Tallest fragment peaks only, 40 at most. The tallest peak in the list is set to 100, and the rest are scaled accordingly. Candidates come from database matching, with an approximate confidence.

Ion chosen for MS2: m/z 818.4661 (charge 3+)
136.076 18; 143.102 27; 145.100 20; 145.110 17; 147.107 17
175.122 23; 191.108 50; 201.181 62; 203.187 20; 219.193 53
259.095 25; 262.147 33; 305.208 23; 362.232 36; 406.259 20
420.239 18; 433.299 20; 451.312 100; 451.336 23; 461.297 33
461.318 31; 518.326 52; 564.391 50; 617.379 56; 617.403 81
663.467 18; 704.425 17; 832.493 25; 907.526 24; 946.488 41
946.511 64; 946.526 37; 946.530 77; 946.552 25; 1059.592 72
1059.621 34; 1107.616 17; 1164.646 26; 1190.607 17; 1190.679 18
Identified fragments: 451.312 -> y1 | 564.391 -> y2 | 663.467 -> y3 | 907.526 -> y5 | 362.232 -> b1 | 461.297 -> b2 | 518.326 -> b3 | 617.403 -> b4 | 704.425 -> b5 | 832.493 -> b6 | 946.526 -> b7 | 1059.621 -> b8
Possible identities: {"(+304.21)-GVGVSQNIMVGSLEDVLK(+304.21)": 0.99}
Mods: an iTRAQ 8-plex tag on the N-terminus and an iTRAQ 8-plex tag on K18
Calculated monoisotopic mass: 2452.3821 Da
Explained intensity: 36%
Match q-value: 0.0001
Measured neutral mass: 2452.376 Da
Order not fixed by the main ion series: M9-L13, E14-D15

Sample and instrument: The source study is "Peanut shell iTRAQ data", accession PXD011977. The sample was obtained from Arachis hypogaea. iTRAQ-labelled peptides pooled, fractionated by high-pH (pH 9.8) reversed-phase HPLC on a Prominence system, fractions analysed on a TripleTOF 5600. The protease used was trypsin. Spectra from TripleTOF 5600.